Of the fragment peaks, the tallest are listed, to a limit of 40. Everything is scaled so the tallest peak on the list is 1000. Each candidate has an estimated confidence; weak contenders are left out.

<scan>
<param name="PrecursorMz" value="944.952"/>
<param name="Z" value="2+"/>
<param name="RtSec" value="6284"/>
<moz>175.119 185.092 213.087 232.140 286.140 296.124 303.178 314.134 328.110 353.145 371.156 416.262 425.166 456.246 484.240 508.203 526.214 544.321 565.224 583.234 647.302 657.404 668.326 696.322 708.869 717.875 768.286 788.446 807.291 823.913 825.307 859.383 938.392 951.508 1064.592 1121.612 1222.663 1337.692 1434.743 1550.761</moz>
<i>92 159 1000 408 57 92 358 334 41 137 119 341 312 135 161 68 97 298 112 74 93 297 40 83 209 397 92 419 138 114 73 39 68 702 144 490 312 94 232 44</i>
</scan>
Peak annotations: y1 +R (175.119); y2 +G (232.140); y3 +A (303.178); y4 +L (416.262); y5 +Q (544.321); y6 +L (657.404); y7 +M (788.446); y8 +Y (951.508); y9 +L (1064.592); y10 +G (1121.612); y11 +T (1222.663); y12 +D (1337.692); y13 +P (1434.743); y13^2 (717.875); y15^2 +PD (823.913); b7 (768.286); b8 +G (825.307); b9 +L (938.392); y13-H2O^2 (708.869); b8-H2O (807.291); PD-CO internal (185.092); PD internal (213.087); PDT-H2O internal (296.124); PDT internal (314.134); PDTG internal (371.156); PDPD internal (425.166); PDTGL internal (484.240); PDPDT internal (526.214); PDPDTG internal (583.234); PDTGLY internal (647.302)
Peptide call: C[Pyro-carbamidomethyl]VPDPDTGLYMLQLAGR
Match probability: 75%
Also possible: something unlisted (prob. 25%)

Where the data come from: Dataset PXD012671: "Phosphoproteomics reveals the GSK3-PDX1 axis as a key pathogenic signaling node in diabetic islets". The study covers Homo sapiens and Mus musculus. The sample: material: pancreatic islets. The proteins had been digested by trypsin. Which instrument and fragmentation? Q Exactive and HCD.